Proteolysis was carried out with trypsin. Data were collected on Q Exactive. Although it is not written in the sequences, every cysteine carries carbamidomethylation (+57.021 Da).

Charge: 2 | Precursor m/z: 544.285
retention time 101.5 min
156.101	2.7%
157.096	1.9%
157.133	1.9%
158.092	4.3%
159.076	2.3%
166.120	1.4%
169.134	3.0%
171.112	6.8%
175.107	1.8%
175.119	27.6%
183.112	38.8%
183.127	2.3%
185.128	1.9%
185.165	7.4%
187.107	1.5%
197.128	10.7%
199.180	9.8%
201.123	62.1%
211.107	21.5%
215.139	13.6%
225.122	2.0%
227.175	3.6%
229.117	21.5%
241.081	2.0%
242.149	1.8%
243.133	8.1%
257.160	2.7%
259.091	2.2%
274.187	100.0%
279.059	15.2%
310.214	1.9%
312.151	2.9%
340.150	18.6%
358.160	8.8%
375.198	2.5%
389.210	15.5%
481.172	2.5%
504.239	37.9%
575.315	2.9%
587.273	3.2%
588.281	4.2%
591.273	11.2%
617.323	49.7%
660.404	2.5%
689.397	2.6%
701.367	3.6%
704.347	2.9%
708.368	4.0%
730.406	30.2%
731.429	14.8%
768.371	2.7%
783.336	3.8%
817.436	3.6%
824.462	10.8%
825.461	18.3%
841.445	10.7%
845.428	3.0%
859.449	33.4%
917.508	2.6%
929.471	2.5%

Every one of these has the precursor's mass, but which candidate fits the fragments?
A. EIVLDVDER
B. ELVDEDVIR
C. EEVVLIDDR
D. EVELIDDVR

Choice D, EVELIDDVR. Counting the matched b and y ions gives 3 for A, 3 for B, 4 for C and 9 for D.

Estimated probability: 99%
Marked peaks:
  158.092 y(1)-NH3
  175.119 y(1)
  199.180 LI-CO internal
  201.123 a(2)
  211.107 b(2)-H2O
  215.139 EL-CO internal
  225.122 EL-H2O internal
  227.175 LI internal
  229.117 b(2)
  243.133 EL internal
  257.160 y(2)-NH3
  274.187 y(2)
  340.150 b(3)-H2O
  358.160 b(3)
  389.210 y(3)
  504.239 y(4)
  617.323 y(5)
  730.406 y(6)
  841.445 y(7)-H2O
  859.449 y(7)